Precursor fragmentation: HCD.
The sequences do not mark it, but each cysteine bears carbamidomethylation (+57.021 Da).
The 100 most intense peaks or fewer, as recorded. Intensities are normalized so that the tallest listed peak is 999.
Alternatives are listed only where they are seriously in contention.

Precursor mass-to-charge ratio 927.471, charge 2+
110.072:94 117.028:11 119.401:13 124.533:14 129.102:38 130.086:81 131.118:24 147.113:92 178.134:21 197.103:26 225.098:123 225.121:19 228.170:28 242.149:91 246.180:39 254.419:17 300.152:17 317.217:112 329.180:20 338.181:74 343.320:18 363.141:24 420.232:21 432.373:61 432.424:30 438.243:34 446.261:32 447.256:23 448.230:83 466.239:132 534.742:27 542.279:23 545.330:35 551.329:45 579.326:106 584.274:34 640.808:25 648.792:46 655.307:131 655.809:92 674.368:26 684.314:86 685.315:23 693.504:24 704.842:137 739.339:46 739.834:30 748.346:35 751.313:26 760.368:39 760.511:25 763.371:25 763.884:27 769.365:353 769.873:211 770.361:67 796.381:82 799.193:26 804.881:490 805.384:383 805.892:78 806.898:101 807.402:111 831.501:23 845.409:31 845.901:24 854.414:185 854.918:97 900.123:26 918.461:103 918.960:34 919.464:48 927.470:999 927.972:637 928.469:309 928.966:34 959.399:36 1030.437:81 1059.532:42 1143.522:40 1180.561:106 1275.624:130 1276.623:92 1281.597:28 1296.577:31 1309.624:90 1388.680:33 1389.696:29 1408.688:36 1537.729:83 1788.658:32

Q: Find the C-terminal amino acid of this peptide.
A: Lysine, K.

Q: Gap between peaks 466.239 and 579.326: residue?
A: The two peaks differ by 113.087; this matches leucine or isoleucine (L/I), residue mass 113.084.

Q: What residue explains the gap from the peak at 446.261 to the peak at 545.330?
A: The spacing of 99.069 matches valine (V), whose residue mass is 99.068.

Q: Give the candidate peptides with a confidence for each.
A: IQSHISENRDEVEAVK (high, 99%)

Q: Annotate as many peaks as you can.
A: 927.470 = p 2+, 927.972 = p 2+ isotope, 804.881 = b(14) 2+, 805.384 = b(14) 2+ isotope, 769.365 = b(13) 2+, 928.469 = p 2+ 2nd isotope, 769.873 = b(13) 2+ isotope, 854.414 = b(15) 2+, 704.842 = b(12) 2+, 466.239 = b(4), 655.307 = b(11) 2+, 1275.624 = y(11), 225.098 = int. SH, 317.217 = y(3), 807.402 = y(14) 2+ isotope, 1180.561 = b(10), 579.326 = b(5), 918.461 = p-H2O 2+, 806.898 = y(14) 2+, 854.918 = b(15) 2+ isotope, 110.072 = H immonium, 655.809 = b(11) 2+ isotope, 1276.623 = y(11) isotope, 147.113 = y(1), 242.149 = b(2), 1309.624 = b(11), 1537.729 = b(13), 448.230 = b(4)-H2O, 796.381 = b(14)-NH3 2+, 130.086 = y(1)-NH3, 805.892 = b(14) 2+ 2nd isotope, 338.181 = int. SHI, 919.464 = p-H2O 2+ 2nd isotope, 551.329 = a(5), 1059.532 = y(9), 760.368 = b(13)-H2O 2+, 246.180 = y(2), 129.102 = y(1)-H2O, 1408.688 = b(12), 545.330 = y(5), 438.243 = a(4), 918.960 = p-H2O 2+ isotope, 928.966 = p 2+ 3rd isotope, 1388.680 = y(12), 446.261 = y(4), 845.409 = b(15)-H2O 2+, 228.170 = y(2)-H2O, 674.368 = y(6), 197.103 = int. SH-CO, 763.371 = y(13) 2+, 329.180 = b(3), 225.121 = b(2)-NH3, 300.152 = int. VEA

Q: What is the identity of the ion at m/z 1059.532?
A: The ion at m/z 1059.532 is y(9), corresponding to the last 9 residues (NRDEVEAVK), charge 1+.

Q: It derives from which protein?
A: Guanine deaminase (GDA, Q9Y2T3), residues 237 to 252.

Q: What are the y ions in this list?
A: y1, y2, y3, y4, y5, y6, y9, y11, y12, y13 and y14.